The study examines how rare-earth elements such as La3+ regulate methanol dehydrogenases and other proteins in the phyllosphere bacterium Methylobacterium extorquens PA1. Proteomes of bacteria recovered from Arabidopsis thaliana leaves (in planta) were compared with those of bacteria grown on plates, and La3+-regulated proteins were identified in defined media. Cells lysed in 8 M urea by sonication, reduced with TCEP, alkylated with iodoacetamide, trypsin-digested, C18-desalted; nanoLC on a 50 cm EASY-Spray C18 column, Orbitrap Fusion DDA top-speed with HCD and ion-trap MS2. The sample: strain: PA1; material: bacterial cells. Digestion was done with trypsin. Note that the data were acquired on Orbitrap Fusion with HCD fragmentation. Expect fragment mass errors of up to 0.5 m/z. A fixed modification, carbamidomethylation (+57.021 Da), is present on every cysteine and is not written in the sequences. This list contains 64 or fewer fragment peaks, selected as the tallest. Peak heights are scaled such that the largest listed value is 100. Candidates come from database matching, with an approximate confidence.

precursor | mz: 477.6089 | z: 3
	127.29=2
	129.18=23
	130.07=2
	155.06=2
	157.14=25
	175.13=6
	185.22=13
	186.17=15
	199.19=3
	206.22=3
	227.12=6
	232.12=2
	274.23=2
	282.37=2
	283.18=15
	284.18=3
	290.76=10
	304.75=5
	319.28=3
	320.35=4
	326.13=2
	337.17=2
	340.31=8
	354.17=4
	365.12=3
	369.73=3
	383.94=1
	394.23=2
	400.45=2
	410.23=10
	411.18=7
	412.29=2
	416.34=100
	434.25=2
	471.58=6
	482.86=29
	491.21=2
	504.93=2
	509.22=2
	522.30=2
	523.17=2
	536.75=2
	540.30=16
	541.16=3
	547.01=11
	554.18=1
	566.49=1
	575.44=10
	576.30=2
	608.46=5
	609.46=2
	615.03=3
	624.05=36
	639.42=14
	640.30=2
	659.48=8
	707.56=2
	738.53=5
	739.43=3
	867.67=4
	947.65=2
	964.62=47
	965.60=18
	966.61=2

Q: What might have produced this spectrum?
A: LAPGKPEVVEHVR
ID confidence: 99%

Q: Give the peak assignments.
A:
| m/z | ion |
|---|---|
| 157.14 | y1-H2O or a2 |
| 175.13 | y1 |
| 185.22 | b2 |
| 206.22 | y3++ |
| 274.23 | y2 |
| 282.37 | b3 |
| 283.18 | b6++ |
| 320.35 | y5++ |
| 369.73 | y6++ |
| 394.23 | y3-NH3 |
| 416.34 | y11+++ |
| 482.86 | y8++ |
| 540.30 | y4 |
| 541.16 | y4 iso1 |
| 547.01 | y9++ |
| 575.44 | y10++ |
| 615.03 | y11-H2O++ |
| 624.05 | y11++ |
| 639.42 | y5 |
| 640.30 | y5 iso1 |
| 659.48 | y12++ |
| 738.53 | y6 |
| 739.43 | y6 iso1 |
| 867.67 | y7 |
| 964.62 | y8 |
| 965.60 | y8 iso1 |

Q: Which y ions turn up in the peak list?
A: y1, y2, y3, y4, y5, y6, y7, y8, y9, y10, y11 and y12.

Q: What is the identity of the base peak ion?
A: Peak m/z 416.34 -> y11+++: the last 11 residues (PGKPEVVEHVR), charge 3+.